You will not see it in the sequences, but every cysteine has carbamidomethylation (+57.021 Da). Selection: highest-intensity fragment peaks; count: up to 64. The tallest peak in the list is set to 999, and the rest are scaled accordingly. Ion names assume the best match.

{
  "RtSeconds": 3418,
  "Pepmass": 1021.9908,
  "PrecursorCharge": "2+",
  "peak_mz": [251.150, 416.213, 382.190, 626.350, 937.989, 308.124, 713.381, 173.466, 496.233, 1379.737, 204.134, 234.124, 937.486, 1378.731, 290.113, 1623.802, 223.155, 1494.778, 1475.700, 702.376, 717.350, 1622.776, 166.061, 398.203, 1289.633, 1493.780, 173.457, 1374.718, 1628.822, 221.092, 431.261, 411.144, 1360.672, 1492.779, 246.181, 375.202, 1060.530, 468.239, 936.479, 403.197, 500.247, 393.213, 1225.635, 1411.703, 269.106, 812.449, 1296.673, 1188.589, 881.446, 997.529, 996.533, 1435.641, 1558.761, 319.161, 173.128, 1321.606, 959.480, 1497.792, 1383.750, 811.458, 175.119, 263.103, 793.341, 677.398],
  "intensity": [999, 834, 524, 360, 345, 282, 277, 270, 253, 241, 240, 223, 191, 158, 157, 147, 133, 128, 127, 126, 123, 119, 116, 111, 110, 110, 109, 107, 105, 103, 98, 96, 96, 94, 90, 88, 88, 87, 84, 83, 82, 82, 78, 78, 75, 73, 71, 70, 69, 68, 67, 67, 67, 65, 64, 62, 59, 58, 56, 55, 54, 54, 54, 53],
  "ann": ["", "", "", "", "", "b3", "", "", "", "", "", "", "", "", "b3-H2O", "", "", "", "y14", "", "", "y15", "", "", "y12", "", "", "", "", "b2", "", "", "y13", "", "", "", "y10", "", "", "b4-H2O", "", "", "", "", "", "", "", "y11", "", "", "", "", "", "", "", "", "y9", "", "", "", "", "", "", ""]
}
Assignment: YGSLFDATQTMVLPLDNGT [90%]
Modifications: none | Chemical formula: C90H139N21O31S | Calculated monoisotopic mass: 2041.9667 Da | Precursor neutral mass: 2041.967 Da | Termini: one end was not made by the enzyme | Residues the ladder does not order: Y1-G2, M11-T19

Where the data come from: Digest: trypsin. Instrument: Orbitrap Fusion, HCD.